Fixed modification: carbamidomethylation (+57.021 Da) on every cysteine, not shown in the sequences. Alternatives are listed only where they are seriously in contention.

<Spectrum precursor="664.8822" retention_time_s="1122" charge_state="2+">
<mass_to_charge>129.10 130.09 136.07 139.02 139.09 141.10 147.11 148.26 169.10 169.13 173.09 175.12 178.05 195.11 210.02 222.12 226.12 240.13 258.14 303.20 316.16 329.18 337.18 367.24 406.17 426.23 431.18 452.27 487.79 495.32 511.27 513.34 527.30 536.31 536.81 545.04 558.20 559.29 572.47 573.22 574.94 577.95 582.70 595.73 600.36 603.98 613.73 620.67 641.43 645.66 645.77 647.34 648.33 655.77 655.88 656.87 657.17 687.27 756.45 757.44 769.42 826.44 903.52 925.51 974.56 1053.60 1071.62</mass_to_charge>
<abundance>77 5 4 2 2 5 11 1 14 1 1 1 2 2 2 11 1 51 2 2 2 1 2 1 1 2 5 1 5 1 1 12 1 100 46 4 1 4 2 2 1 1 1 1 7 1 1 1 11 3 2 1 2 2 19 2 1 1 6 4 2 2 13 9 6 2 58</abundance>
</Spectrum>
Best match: EKPAFDKPLGVK (99%)
Elemental formula: C62H101N15O17
Error: -0.1 ppm
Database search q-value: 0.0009
Fragment ions: 147.11 (y1), 303.20 (y3), 513.34 (y5), 641.43 (y6), 756.45 (y7), 903.52 (y8), 452.27 (y8²⁺), 974.56 (y9), 487.79 (y9²⁺), 1071.62 (y10), 536.31 (y10²⁺), 600.36 (y11²⁺), 258.14 (b2), 426.23 (b4), 129.10 (y1-H2O), 130.09 (y1-NH3), 1053.60 (y10-H2O), 240.13 (b2-H2O), 337.18 (b3-H2O), 655.88 (precursor-H2O²⁺), 141.10 (PA-CO internal), 169.10 (PA internal), 316.16 (PAF internal)

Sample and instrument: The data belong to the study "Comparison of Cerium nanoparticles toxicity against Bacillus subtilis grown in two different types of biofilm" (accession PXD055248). organism=Bacillus subtilis. Sample conditions: strain: NCIB3610. Digest: trypsin. Acquired on Q Exactive.